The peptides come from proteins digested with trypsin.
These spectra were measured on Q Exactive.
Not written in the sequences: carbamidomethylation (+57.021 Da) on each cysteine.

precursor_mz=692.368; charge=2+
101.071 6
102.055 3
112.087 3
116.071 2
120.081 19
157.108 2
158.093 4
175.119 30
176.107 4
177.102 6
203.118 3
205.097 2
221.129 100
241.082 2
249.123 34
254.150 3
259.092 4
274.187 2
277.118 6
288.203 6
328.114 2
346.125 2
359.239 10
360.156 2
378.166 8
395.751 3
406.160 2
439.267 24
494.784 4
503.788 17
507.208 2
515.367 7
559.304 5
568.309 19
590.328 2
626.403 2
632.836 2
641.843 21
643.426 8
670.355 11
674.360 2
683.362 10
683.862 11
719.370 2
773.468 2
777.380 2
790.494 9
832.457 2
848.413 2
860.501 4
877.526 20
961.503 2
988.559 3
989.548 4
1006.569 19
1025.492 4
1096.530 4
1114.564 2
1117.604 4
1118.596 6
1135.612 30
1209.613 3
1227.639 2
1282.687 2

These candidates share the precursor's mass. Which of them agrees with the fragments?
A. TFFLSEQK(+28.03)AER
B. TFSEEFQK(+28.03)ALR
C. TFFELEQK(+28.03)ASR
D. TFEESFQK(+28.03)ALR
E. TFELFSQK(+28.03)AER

Pick D, TFEESFQK(+28.03)ALR. Count the b and y ions that match: 9 for A, 15 for B, 9 for C, 21 for D and 10 for E.

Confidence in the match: probable, 90%
Identified fragments:
mz,ion
175.119,y1+
288.203,y2+
359.239,y3+
515.367,y4+
643.426,y5+
790.494,y6+
395.751,y6++
877.526,y7+
439.267,y7++
1006.569,y8+
503.788,y8++
1135.612,y9+
568.309,y9++
1282.687,y10+
641.843,y10++
249.123,b2+
378.166,b3+
507.208,b4+
1025.492,b8+
1096.530,b9+
1209.613,b10+
157.108,y1-H2O+
158.093,y1-NH3+
626.403,y5-NH3+
773.468,y6-NH3+
860.501,y7-NH3+
988.559,y8-H2O+
989.548,y8-NH3+
494.784,y8-H2O++
1117.604,y9-H2O+
559.304,y9-H2O++
632.836,y10-H2O++
360.156,b3-H2O+
221.129,a2+
683.362,precursor-H2O++
241.082,int(EE-H2O)
259.092,int(EE)
277.118,int(FE)
328.114,int(EES-H2O)
346.125,int(EES)
406.160,int(FEE)
101.071,Imm-Q
102.055,Imm-E
112.087,Imm-R-NH3
120.081,Imm-F
683.862,precursor-H2O++ 13C